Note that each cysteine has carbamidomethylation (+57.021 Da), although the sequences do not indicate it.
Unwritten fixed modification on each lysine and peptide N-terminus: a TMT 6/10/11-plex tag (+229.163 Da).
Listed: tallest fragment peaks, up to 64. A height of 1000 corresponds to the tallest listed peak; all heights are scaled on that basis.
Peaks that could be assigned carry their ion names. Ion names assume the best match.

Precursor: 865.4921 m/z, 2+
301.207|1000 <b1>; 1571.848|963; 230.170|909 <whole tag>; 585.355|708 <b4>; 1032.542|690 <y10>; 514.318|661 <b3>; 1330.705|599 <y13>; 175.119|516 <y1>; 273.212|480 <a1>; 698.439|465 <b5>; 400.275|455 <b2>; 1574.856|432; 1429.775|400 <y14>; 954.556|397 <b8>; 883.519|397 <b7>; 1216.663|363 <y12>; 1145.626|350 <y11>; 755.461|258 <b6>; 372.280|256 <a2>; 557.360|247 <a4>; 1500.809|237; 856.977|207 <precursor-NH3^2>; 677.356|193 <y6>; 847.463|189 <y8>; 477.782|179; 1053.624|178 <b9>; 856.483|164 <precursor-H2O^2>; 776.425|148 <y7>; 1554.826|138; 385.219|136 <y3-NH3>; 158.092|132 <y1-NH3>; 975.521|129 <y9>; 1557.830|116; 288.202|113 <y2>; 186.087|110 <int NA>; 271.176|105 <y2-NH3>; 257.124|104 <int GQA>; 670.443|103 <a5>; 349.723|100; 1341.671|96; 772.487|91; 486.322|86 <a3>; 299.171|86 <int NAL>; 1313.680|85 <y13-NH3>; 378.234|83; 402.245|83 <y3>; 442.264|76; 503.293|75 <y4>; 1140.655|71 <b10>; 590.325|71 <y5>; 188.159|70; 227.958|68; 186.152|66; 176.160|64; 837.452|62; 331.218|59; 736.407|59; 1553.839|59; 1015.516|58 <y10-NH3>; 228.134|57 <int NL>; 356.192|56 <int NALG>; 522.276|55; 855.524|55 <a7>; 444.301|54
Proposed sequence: AVNALGQAVSSTNLR
How sure: 0.99
Could also be: none in contention
Calculated mass: 1728.9685 Da
Intensity explained: 79%
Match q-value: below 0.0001
Neutral mass: 1728.970 Da

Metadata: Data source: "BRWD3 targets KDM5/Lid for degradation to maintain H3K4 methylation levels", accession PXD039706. The material is from Drosophila melanogaster. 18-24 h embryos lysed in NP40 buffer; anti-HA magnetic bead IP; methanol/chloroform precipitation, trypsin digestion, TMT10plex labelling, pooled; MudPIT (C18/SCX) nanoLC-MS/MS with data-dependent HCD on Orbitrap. Conditions of this sample: material: embryos; time: 18-24 h after egg laying; extract: anti-HA immunoprecipitation; mixed conditions: BRWD3-HA IP and Oregon-R control IP, 3 replicates each. Protease used: trypsin. Which instrument and fragmentation? Orbitrap Fusion and HCD.